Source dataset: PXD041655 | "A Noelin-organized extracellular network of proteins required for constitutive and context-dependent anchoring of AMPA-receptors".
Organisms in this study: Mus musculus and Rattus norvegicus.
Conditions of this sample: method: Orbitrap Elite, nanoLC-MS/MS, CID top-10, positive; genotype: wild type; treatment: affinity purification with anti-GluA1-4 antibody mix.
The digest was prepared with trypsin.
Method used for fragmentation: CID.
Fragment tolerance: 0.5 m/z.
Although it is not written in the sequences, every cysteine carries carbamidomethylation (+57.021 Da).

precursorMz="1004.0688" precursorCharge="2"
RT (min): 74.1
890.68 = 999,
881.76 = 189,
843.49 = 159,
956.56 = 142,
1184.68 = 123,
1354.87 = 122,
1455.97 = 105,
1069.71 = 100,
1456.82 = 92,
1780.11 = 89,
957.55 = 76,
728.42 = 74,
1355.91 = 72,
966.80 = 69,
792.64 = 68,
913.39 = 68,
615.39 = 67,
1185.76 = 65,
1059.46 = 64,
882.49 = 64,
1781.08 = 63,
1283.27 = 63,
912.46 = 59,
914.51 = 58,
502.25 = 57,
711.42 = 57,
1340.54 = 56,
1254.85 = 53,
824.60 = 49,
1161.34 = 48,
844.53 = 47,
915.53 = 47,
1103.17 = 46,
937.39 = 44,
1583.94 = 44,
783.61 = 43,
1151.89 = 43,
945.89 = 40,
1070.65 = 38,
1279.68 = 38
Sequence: VQPVQTGLDLLDILQQVK (probable)
Formula: C90H155N23O28
Monoisotopic mass: 2006.1412 Da
Precursor error: -9.0 ppm
Explained intensity: 77%
Cleavages seen: 11 of 17
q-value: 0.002
Taxon: Mus musculus
Precursor neutral mass: 2006.123 Da
Peptide ends: one end was not made by the enzyme
Order not fixed by the main ion series: V1-Q2, P3-V4, G7-L8, Q15-K18
Peak assignments:
* 502.25 = y4
* 615.39 = y5
* 728.42 = y6
* 843.49 = y7
* 956.56 = y8
* 1069.71 = y9
* 1184.68 = y10
* 1354.87 = y12
* 1455.97 = y13
* 1583.94 = y14
* 792.64 = y14(2+)
* 1780.11 = y16
* 890.68 = y16(2+)
* 1279.68 = b12
* 711.42 = y6-NH3
* 783.61 = y14-H2O(2+)
* 881.76 = y16-H2O(2+)
* 844.53 = y7 M+1
* 957.55 = y8 M+1
* 1070.65 = y9 M+1
* 1185.76 = y10 M+1
* 1355.91 = y12 M+1
* 1456.82 = y13 M+1
* 1781.08 = y16 M+1